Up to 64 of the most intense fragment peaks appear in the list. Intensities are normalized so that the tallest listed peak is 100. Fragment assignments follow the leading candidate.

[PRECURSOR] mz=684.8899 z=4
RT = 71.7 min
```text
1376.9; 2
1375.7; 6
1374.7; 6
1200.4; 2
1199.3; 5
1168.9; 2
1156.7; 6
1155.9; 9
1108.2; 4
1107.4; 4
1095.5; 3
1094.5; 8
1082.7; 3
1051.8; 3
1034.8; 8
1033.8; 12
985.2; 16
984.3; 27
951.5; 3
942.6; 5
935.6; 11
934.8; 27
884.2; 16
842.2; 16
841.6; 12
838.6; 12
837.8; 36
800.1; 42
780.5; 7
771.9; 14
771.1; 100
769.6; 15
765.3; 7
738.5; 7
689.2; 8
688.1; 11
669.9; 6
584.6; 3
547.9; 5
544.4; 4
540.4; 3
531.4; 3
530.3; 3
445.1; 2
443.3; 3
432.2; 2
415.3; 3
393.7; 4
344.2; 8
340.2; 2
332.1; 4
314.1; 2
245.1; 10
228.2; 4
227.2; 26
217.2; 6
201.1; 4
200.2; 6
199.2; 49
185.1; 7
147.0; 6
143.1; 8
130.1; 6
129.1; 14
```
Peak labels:
147.0  y1
393.7  y7++
1374.7  y12
688.1  y12++
769.6  y13++
884.2  y15++
934.8  y16++
984.3  y17++
1033.8  y18++
1107.4  y19++
1155.9  y20++
771.1  y20+++
1199.3  y21++
800.1  y21+++
837.8  y22+++
227.2  b2
340.2  b3
129.1  y1-H2O
199.2  a2
841.6  a8
942.6  a9
1375.7  y12 13C
Candidate: IILSPFVVTTKYPTFQDRPVSSLK, 0.99
Molecular formula: C129H206N30O35; Error: +1.6 ppm; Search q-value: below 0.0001; Neutral mass: 2735.530 Da

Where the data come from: Biological source: Mus musculus. The sample: strain: TX1072 female embryonic stem cell line or derived clone; material: embryonic stem cell nuclear extract; extract: anti-FLAG immunoprecipitation, on-bead digest. Protease: trypsin. How were the spectra acquired? On Orbitrap Fusion, using HCD. Expect fragment mass errors of up to 0.5 m/z.